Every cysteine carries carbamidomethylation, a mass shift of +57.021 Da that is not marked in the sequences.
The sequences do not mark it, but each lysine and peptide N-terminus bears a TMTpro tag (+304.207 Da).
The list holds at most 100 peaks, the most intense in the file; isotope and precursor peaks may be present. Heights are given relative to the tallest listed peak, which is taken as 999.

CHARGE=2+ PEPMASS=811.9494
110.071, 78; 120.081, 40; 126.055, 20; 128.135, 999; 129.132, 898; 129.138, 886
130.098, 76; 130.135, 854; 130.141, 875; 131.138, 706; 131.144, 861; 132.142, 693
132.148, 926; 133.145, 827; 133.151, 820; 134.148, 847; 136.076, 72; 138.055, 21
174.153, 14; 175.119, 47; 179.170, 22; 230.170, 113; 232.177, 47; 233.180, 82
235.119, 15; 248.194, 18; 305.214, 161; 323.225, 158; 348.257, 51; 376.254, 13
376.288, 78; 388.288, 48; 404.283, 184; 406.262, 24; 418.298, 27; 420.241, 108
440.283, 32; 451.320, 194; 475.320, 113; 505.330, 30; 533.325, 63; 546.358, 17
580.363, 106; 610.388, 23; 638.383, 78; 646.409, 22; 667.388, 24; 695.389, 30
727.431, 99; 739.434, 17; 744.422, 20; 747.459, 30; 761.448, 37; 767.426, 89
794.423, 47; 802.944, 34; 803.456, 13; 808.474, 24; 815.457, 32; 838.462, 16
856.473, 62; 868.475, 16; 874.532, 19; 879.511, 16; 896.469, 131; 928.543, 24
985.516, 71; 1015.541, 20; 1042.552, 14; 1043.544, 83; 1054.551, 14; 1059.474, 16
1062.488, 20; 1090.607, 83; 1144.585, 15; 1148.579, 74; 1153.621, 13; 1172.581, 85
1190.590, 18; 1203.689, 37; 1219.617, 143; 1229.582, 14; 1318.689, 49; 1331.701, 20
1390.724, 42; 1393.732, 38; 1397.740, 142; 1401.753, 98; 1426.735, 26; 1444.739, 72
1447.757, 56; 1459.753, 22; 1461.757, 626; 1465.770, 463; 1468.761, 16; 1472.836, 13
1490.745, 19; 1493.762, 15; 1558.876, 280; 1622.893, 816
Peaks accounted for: F immonium at 120.081; tag reporter at 128.135; tag reporter at 129.132; tag reporter at 129.138; tag reporter at 130.135; tag reporter at 130.141; tag reporter at 131.138; tag reporter at 131.144; tag reporter at 132.142; tag reporter at 132.148; tag reporter at 133.145; tag reporter at 133.151; tag reporter at 134.148; Y immonium at 136.076; intact tag at 305.214; a1 at 376.288; b1 at 404.283; y1 at 451.320; b2 at 475.320; y2 at 580.363; a3 at 610.388; b3 at 638.383; y3 at 727.431; a4 at 739.434; b4 at 767.426; precursor-H2O²⁺ at 802.944; y4-H2O at 838.462; y4 at 856.473; a5 at 868.475; b5 at 896.469; y5 at 985.516; a6 at 1015.541; b6 at 1043.544; a7 at 1144.585; y6 at 1148.579; b7 at 1172.581; y7 at 1219.617; precursor at 1622.893
Sequence: VAYEEFEK
Match confidence: secure
PTMs: only the fixed ones
Error: -0.4 ppm
Matched intensity: 78%
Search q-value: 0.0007
Observed mass: 1621.884 Da

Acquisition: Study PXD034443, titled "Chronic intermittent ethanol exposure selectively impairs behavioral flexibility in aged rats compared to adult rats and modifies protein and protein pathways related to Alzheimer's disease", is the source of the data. The biological material was derived from Rattus norvegicus. Sample details: material: hippocampus; time: aged (70 weeks old at start); tmt mix: ethanol gavage and water gavage rats; fraction: 21. The digesting enzyme was trypsin. The instrument used was Q Exactive HF.